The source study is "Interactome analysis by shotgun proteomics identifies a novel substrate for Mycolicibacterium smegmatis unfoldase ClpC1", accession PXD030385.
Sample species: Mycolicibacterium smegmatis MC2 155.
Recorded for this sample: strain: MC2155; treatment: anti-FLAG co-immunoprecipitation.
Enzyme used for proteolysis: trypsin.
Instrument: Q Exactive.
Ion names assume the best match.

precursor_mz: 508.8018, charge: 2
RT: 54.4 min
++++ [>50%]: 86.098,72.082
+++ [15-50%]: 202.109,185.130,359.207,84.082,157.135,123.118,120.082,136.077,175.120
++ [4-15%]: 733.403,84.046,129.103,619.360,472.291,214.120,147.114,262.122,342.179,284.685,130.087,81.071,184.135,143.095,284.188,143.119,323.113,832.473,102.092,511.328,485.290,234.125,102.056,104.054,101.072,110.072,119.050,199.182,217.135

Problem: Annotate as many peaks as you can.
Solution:
mz,ion
175.120,y1 +R
359.207,y3 +PS
472.291,y4 +I
619.360,y5 +F
733.403,y6 +N
832.473,y7 +V
185.130,b2 +LA
342.179,y3-NH3
157.135,a2
214.120,int(VN)
234.125,int(NF-CO)
262.122,int(NF)
72.082,imm V
86.098,imm L/I
120.082,imm F

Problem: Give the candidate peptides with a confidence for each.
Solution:
1. LAVNFIPSR 99%

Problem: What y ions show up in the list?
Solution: y1, y3, y4, y5, y6 and y7.

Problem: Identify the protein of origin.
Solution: Non-ribosomal peptide synthetase (mps1, Q3L892), residues 348 to 356; it is shared, with other genes numbering 1.

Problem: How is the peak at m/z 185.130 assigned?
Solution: The peak at m/z 185.130 is assigned to b2, which represents the first 2 residues (LA), charge 1+.